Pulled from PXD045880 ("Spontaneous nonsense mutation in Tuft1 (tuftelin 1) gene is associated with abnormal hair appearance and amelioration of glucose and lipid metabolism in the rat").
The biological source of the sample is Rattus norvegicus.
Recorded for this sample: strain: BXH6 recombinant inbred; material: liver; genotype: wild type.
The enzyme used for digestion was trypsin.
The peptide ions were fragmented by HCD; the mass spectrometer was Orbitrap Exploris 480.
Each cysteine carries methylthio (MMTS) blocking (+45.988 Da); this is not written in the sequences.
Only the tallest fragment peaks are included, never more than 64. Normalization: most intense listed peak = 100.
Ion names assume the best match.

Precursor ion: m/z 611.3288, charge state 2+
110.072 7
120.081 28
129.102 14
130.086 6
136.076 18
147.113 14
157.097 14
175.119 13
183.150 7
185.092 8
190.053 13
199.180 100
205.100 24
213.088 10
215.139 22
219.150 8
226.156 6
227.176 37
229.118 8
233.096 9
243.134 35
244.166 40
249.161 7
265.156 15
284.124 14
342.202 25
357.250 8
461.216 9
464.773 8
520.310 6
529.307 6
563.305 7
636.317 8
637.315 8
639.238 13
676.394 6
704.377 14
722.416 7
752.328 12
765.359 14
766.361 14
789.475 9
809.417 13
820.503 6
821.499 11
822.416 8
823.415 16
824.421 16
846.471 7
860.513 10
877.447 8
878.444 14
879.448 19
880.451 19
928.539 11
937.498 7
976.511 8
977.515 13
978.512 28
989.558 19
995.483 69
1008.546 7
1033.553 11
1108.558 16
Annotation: 205.10 a2, 989.56 y9, 129.10 y1-H2O, 147.11 y1, 860.51 y8, 789.48 y7, 233.10 b2, 563.31 y5, 676.39 y6, 130.09 y1-NH3
Rank 1: TMEALLSSIEK, highly likely, 90%
Modifications: none; Chemical formula: C52H92N12O19S; Calculated mass: 1220.6322 Da; Share of listed intensity explained: 12%; Cleavages seen: 6 of 10; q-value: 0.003